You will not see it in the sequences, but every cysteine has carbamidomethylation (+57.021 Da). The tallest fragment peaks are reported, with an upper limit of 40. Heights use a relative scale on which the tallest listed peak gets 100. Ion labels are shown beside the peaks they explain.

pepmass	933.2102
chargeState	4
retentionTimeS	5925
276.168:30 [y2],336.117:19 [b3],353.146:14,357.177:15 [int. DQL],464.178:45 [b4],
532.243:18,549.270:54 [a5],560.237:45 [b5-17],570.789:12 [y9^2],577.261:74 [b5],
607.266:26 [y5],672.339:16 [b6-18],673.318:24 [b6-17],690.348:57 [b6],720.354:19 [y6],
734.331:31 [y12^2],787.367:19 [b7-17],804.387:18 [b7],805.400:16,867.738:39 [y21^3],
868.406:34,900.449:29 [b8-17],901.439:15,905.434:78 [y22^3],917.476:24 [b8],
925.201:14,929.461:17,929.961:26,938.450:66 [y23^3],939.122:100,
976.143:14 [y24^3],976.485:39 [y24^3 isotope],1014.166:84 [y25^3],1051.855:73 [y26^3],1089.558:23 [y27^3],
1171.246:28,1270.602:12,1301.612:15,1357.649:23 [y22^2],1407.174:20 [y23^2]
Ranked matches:
- GYDQLLNLVLDQTIEYLRDPDDEYKISEDTR (prob. 90%)
Calculated monoisotopic mass: 3728.8057 Da
Mass error: +1.6 ppm
Intensity explained: 77%
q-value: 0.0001

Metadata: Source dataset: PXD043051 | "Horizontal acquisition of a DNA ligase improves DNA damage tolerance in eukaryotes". The origin of the sample is Adineta vaga. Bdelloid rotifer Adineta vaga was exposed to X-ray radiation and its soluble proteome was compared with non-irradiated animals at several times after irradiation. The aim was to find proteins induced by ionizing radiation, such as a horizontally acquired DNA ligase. Sample conditions: material: whole animal soluble protein extract. The digestion used trypsin. Data acquired on timsTOF Pro.